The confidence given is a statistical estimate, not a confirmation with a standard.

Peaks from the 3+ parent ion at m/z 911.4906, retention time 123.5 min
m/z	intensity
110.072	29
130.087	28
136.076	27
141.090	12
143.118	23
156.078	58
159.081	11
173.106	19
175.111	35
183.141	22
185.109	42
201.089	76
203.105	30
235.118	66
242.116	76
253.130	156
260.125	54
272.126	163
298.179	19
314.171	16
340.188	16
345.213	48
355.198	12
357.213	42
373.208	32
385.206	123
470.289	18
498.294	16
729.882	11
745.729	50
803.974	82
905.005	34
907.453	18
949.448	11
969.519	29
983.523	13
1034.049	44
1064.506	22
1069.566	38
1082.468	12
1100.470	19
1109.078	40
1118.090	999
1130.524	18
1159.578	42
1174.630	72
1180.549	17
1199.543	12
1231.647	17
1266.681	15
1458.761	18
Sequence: AEALIPAEESDQLLIRPLGAGQEVGR - strong
Modifications: none
Calculated mass: 2731.4505 Da
Explained intensity: 62%
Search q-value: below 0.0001
Organism: Gallus gallus
Measured neutral mass: 2731.450 Da
Residues the ladder does not order: A1-E2, S10-D11, Q12-R16, P17-R26
Peak assignments:
b2	201.089
b3	272.126
internal-EAL	314.171
a4	357.213
b4	385.206
b5	498.294
y15^2	803.974
y17^2	905.005
y18^2	969.519
y10	983.523
y19^2	1034.049
y20^2	1069.566
y21-H2O^2	1109.078
y21^2	1118.090
y22^2	1174.630
y24^2	1266.681

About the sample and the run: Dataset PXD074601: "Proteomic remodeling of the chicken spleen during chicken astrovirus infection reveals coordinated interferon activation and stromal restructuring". Sampled organism(s): Gallus gallus. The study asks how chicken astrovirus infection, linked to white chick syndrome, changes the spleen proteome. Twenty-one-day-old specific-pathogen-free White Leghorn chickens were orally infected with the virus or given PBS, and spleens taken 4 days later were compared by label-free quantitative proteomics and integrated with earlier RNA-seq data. Recorded for this sample: strain: specific-pathogen-free White Leghorn; material: spleen; time: 4 days post-infection. Protease used: trypsin. Which instrument? Q Exactive.